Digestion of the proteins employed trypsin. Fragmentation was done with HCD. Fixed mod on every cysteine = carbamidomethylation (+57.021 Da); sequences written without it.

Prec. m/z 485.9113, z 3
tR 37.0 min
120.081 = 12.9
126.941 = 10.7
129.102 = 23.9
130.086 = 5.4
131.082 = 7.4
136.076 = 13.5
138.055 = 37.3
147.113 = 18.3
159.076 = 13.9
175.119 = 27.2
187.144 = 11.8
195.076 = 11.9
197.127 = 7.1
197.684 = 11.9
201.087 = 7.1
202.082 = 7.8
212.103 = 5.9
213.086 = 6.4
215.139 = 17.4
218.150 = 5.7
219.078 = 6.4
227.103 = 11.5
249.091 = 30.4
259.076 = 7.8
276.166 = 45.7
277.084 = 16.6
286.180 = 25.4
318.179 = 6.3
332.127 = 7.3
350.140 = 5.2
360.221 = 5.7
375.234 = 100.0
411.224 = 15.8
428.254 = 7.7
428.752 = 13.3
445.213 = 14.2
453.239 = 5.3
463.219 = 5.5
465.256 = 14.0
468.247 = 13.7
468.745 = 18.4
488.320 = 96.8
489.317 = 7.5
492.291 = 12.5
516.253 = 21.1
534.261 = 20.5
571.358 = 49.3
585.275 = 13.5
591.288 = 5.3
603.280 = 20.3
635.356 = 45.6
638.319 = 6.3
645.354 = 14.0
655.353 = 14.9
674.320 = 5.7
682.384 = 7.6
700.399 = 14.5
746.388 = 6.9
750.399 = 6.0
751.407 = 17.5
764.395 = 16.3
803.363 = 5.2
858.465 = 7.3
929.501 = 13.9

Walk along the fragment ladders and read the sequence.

At charge 3+, a precursor m/z of 485.9113 gives a neutral mass of 1454.712 Da.

From the C-terminus, the y series, with water plus one proton (19.018) as its origin:
y1 175.119: +156.101 = R
y2 276.166: +101.047 = T
y3 375.234: +99.068 = V
y4 488.320: +113.086 = L/I
y5 635.356: +147.036 = M(+15.99)
y6 764.395: +129.039 = E
Last y ion to MH+: 691.32 = an unread stretch

b series from the N-terminal end, starting value H+ (1.007):
b2 249.091: +248.084 = perhaps M(+15.99) + T (order unknown)
b3 350.140: +101.049 = T
b4 463.219: +113.079 = L/I
b5 534.261: +71.042 = A

b 534.261 plus y 764.395 differs from the neutral mass plus two protons by 158.07 = perhaps A + S, or G + T (order unknown)

Putting the steps together: [248.084]TLA[158.07]EM(+15.99)LVTR. This is not a full sequence. Any L could be I.

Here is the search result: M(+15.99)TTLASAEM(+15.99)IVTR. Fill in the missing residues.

M(+15.99)T weighs 248.083, for the gap of 248.084.
SA weighs 158.069, for the gap of 158.07.
Total: 1454.711 Da calculated, 1454.712 Da from the precursor.

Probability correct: 99%
Peaks accounted for: {"375.234": "y(3)", "488.320": "y(4)", "571.358": "y(5)-CH4SO", "276.166": "y(2)", "635.356": "y(5)", "249.091": "b(2)", "175.119": "y(1)", "286.180": "y(5)-CH4SO++", "516.253": "b(5)-H2O", "534.261": "b(5)", "603.280": "b(6)-H2O", "215.139": "int. TL", "277.084": "int. EM(+15.99)", "764.395": "y(6)", "700.399": "y(6)-CH4SO", "445.213": "b(4)-H2O", "929.501": "y(9)-CH4SO", "159.076": "int. AS", "187.144": "int. TL-CO", "259.076": "int. EM(+15.99)-H2O", "131.082": "int. AS-CO", "332.127": "b(3)-H2O", "858.465": "y(8)-CH4SO", "201.087": "int. AE", "197.127": "int. TL-H2O", "746.388": "y(6)-H2O", "318.179": "y(5)++", "674.320": "b(7)-H2O", "463.219": "b(4)", "350.140": "b(3)", "803.363": "b(8)-H2O"}